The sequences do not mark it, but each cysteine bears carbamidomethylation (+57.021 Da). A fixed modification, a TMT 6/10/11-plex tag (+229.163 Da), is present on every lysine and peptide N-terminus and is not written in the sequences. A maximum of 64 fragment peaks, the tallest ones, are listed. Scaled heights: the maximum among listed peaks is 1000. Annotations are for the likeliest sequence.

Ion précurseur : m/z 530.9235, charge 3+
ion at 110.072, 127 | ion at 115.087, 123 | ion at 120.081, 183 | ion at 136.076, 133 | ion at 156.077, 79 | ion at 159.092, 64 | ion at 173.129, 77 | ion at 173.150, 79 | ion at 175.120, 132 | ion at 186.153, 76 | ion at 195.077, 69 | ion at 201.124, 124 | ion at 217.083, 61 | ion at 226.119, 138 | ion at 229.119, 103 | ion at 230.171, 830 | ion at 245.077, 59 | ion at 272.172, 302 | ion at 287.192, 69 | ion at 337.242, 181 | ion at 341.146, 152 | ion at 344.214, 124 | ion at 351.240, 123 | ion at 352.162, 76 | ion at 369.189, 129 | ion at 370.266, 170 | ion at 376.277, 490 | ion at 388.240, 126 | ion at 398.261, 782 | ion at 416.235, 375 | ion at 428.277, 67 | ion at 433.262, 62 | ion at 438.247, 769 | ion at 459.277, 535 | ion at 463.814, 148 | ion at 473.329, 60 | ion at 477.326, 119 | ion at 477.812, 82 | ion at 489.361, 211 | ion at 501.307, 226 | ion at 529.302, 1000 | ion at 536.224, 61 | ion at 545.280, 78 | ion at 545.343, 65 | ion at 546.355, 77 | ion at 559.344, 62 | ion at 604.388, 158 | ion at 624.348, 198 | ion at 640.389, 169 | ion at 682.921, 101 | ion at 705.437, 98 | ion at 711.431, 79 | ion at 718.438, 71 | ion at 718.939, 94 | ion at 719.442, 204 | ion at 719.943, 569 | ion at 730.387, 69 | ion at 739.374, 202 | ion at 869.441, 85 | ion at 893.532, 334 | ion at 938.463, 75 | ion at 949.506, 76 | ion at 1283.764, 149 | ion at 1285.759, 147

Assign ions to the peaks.
175.120 = y1 | 272.172 = y2 | 536.224 = y4 | 398.261 = b2 | 529.302 = b3 | 869.441 = b6 | 438.247 = y4-H3PO4 | 624.348 = y6-H3PO4 | 739.374 = y7-H3PO4 | 938.463 = b7-H2O | 370.266 = a2 | 501.307 = a3 | 341.146 = PQD internal | 230.171 = intact tag

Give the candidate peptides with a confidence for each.
PAMPQDSVPS[Phospho]PR (0.99)